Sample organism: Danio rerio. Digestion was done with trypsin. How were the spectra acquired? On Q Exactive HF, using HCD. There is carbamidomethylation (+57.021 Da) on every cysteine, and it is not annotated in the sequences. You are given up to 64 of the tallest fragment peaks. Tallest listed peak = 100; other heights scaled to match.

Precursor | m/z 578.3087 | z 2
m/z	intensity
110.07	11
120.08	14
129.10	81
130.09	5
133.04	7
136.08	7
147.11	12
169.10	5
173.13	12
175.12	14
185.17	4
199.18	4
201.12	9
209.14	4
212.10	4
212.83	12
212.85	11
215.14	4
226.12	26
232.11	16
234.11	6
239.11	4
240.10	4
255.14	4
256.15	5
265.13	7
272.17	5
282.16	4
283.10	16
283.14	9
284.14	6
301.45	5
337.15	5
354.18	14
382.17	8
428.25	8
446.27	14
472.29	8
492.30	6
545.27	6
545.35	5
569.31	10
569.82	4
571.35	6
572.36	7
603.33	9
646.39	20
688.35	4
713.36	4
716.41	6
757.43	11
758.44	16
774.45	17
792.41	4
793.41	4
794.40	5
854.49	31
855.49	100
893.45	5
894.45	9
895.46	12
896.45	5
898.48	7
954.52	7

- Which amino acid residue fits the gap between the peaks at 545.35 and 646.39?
  The match is threonine (T): gap 101.04, residue mass 101.05.

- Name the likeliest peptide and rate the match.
  [Gln->pyro-Glu]-QGNVQTVSLAR, high

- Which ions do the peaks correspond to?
  m/z 175.12: y1
m/z 283.10: b3
m/z 354.18: a4
m/z 382.17: b4
m/z 428.25: y8-H2O++
m/z 446.27: y4
m/z 545.35: y5
m/z 569.31: prec-H2O++
m/z 646.39: y6
m/z 757.43: y7-NH3
m/z 774.45: y7
m/z 855.49: y8-H2O
m/z 893.45: b9-NH3

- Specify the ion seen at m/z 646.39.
  The peak at m/z 646.39 belongs to y6, i.e. the last 6 residues (TVSLAR), charge 1+.